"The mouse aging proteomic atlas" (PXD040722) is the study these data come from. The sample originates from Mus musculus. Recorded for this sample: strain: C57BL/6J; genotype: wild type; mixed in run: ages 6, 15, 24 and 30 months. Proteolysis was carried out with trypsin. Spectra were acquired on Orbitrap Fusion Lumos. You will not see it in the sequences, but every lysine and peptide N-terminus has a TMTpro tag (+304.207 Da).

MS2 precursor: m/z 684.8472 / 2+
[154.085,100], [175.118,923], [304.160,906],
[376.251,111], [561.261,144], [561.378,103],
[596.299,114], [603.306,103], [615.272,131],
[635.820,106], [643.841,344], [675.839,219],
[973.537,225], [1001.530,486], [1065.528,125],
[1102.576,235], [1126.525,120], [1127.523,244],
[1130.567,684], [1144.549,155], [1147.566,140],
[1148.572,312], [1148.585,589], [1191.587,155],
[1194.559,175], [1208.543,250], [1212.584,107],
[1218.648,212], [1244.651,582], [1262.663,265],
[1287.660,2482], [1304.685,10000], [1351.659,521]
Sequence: AM(+15.99)REQEER - 90%
Modified residues: oxidation on M2 | Error: +0.8 ppm | Cleavages seen: 4 of 7 | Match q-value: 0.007 | Source protein: Pituitary tumor-transforming gene 1 protein-interacting protein (Pttg1ip, Q8R143) | Measured neutral mass: 1367.680 Da
Matched peaks:
- 175.118: y1
- 304.160: y2
- 1130.567: b7-CH4SO
- 1001.530: b6-CH4SO
- 675.839: prec-H2O++
- 1194.559: b7
- 561.261: y4
- 1065.528: b6
- 376.251: b1